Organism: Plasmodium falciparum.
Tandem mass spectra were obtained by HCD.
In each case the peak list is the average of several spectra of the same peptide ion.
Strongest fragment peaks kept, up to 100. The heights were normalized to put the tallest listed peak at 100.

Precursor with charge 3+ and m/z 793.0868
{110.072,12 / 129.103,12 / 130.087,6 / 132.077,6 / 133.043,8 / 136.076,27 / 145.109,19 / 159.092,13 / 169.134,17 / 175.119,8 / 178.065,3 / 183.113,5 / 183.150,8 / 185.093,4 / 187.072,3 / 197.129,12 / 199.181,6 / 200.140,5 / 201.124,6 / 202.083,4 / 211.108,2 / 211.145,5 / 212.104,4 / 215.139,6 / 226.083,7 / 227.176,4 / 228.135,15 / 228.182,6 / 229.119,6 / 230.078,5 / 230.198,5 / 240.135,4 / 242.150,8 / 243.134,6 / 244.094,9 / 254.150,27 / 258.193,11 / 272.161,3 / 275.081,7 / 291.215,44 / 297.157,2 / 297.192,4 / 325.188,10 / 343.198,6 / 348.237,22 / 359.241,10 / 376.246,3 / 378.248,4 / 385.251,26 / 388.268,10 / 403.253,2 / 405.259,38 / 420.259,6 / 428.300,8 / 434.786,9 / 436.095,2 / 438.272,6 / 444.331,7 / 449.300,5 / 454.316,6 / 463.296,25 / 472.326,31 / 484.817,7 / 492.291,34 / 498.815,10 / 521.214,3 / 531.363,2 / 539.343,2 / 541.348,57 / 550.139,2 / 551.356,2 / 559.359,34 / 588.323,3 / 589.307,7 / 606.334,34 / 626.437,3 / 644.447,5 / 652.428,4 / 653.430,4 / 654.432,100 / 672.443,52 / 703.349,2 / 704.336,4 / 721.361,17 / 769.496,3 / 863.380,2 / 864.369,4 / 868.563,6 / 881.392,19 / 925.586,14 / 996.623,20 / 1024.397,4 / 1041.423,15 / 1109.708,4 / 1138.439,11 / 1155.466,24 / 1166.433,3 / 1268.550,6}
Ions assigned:
133.04: Imm-C(cam)
145.11: tag ion
169.13: int(PV-CO)
183.11: int(LS-H2O)
183.15: int(LP-CO)
197.13: int(PV)
199.18: int(LI-CO)
200.14: int(IN-CO)
201.12: int(LS)
202.08: int(NS)
211.15: int(LP)
215.14: int(TL)
227.18: int(LI)
228.14: int(IN)
230.08: int(DN)
230.20: a1
242.15: int(GAL)
254.15: int(PVG)
258.19: b1
275.08: int(NC[Carbamidomethyl])
291.22: y1
325.19: int(PVGA)
348.24: y2
359.24: b2
405.26: y3
436.10: int(C[Carbamidomethyl]C[Carbamidomethyl]D)
438.27: int(PVGAL)
444.33: a3
454.32: b3-H2O
472.33: b3
492.29: y4
521.21: y8²⁺
531.36: a4
541.35: b4-H2O
550.14: int(NC[Carbamidomethyl]C[Carbamidomethyl]D)
551.36: int(PVGALI)
559.36: b4
588.32: y5-H2O
589.31: y5-NH3
606.33: y5
644.45: a5
654.43: b5-H2O
672.44: b5
703.35: y6-H2O
704.34: y6-NH3
721.36: y6
769.50: b6
863.38: y7-H2O
864.37: y7-NH3
868.56: b7
881.39: y7
925.59: b8
996.62: b9
1024.40: y8-NH3
1041.42: y8
1109.71: b10
1138.44: y9-NH3
1155.47: y9
1268.55: y10
Proposed peptide: [iTRAQ4plex]-ITLSLPVGALINC[Carbamidomethyl]C[Carbamidomethyl]DNSGGK[iTRAQ4plex]
Confidence: 99%
Modified residues: an iTRAQ 4-plex tag on the N-terminus, carbamidomethylation on C13, carbamidomethylation on C14 and an iTRAQ 4-plex tag on K20
Calculated mass: 2376.2385 Da
Intensity explained: 75%
Cleavages seen: 19 of 19